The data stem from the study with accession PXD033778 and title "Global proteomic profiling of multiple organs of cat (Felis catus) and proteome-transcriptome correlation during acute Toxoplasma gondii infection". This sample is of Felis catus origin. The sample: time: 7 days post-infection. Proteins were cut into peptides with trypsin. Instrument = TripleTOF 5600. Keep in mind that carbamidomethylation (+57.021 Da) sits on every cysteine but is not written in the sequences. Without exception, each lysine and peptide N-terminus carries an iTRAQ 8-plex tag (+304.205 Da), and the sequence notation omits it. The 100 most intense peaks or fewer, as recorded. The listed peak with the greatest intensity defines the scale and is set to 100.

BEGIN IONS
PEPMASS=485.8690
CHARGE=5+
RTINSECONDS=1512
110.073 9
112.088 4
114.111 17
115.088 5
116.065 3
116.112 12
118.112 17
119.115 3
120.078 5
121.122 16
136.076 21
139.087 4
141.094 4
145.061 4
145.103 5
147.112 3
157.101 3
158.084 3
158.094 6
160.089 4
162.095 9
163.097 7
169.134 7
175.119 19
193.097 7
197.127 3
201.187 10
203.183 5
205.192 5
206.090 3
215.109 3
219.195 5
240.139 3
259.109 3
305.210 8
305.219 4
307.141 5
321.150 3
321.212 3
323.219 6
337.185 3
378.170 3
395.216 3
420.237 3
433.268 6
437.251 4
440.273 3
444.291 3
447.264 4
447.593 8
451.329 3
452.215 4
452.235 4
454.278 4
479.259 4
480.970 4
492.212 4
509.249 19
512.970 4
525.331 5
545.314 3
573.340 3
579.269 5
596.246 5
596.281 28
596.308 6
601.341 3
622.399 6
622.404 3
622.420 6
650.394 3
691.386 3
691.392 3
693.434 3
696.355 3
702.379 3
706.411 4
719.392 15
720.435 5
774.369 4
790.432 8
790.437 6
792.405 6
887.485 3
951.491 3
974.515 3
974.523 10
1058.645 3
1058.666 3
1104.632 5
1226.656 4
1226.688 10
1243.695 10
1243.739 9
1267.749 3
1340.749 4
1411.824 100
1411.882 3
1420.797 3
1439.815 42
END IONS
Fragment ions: 175.119 -> y1, 509.249 -> y5, 596.281 -> y6, 792.405 -> y8, 719.392 -> b3, 790.437 -> b4, 887.485 -> b5, 974.523 -> b6, 1243.695 -> b8, 1340.749 -> b9, 447.593 -> b9+++, 1439.815 -> b10, 512.970 -> b11+++, 545.314 -> b12+++, 158.094 -> y1-NH3, 321.150 -> y2-NH3, 378.170 -> y3-NH3, 492.212 -> y5-NH3, 974.515 -> y19-NH3++, 573.340 -> b2-NH3, 702.379 -> b3-NH3, 479.259 -> b6-NH3++, 1226.688 -> b8-NH3, 691.392 -> a3, 454.278 -> internal PSLR, 112.088 -> immonium R-NH3, 136.076 -> immonium Y, 114.111 -> reporter ion, 116.112 -> reporter ion, 118.112 -> reporter ion, 119.115 -> reporter ion, 121.122 -> reporter ion
Candidate: REEAPSLRPVPPPVSGGGYR
ID confidence: 99%
Could also be: none found
Precursor mass error: -3.9 ppm | Share of listed intensity explained: 44% | Backbone bonds with an ion: 12 of 19 | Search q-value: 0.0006 | Protein match: Fibrinogen beta chain (FGB, A0ABI7Z0Z5) | Protein's organism: Felis catus | Order not shown by the fragments: R1-E3, L7-R8, P13-V14, G16-Y19